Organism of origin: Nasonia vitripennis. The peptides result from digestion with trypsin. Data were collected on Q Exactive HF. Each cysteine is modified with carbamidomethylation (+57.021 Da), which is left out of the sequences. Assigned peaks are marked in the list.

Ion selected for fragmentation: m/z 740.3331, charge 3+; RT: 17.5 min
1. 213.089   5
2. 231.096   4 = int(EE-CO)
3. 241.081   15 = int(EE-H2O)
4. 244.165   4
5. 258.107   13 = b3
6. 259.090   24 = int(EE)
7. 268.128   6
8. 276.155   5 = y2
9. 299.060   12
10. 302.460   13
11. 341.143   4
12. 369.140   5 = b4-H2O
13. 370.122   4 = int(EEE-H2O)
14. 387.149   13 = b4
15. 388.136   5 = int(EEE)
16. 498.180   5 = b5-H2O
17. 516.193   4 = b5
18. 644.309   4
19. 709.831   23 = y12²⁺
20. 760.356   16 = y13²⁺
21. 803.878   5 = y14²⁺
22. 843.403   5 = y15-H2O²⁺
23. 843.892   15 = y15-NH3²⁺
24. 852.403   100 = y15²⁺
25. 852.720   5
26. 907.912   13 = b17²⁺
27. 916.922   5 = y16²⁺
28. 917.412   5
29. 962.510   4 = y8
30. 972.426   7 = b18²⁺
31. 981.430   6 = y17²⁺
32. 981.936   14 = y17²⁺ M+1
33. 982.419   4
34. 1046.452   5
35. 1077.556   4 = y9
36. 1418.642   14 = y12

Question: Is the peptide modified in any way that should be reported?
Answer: The answer is no.

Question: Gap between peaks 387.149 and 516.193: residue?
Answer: The gap is 129.044, which matches glutamate (E), residue mass 129.043.

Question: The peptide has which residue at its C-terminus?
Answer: It is lysine (K).

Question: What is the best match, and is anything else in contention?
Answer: GAEEEPSTPEDDKSKVDEEK, 0.99

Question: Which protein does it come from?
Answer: VWFC domain-containing protein (A0A7M7IMN5), residues 1608 to 1627 (other genes whose proteins hold it: 1).

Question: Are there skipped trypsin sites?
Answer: The number of missed sites is 2: after K13 and K15.